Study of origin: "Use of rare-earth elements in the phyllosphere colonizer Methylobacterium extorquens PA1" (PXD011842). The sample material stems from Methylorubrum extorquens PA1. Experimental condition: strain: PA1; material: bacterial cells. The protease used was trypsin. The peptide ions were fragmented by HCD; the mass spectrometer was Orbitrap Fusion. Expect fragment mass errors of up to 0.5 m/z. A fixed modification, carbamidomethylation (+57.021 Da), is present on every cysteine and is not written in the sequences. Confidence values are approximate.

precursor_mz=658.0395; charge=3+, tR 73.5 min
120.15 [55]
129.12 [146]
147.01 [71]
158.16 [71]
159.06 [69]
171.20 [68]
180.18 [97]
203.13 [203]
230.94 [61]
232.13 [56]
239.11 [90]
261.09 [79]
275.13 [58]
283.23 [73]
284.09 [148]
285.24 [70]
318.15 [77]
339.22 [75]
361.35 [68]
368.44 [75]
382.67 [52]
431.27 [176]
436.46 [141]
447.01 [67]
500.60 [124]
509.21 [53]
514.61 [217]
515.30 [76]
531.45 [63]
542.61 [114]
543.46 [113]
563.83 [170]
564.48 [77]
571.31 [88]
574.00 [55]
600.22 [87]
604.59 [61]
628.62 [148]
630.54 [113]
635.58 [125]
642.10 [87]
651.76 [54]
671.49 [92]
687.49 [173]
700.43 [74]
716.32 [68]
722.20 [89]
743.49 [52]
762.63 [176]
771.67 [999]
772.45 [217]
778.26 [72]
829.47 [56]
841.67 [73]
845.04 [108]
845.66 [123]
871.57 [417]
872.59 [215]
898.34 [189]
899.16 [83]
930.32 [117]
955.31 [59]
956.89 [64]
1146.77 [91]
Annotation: y3 361.35, y5 531.45, y9 871.57, y9(2+) 436.46, y10(2+) 500.60, y11 1146.77, y11(2+) 574.00, y13(2+) 687.49, y15(2+) 771.67, y16(2+) 845.04, y16(3+) 563.83, y18(2+) 930.32, b2 171.20, b3 284.09, b4 431.27, b11(2+) 600.22, b12(2+) 628.62, y1-17 158.16, y7-17 700.43, y15-18(2+) 762.63, b10-18(2+) 542.61, y6 or y12(2+) 630.54, Imm-F 120.15, y9 13C 872.59
Top candidate: IGIM[Oxidation]PANIFKPGSVGIVSR, secure
Modified residues: oxidation on M4 | Chemical formula: C89H150N24O24S | Calculated monoisotopic mass: 1971.0976 Da | Precursor mass error: -0.4 ppm | Cleavages seen: 12 of 18 | Source protein: Succinate--CoA ligase [ADP-forming] subunit alpha (sucD, A0AAX3WME1) | Protein's organism: Methylorubrum extorquens | Residues whose order the peaks leave open: P5-A6, N7-I8, S13-V14, G15-I16, V17-R19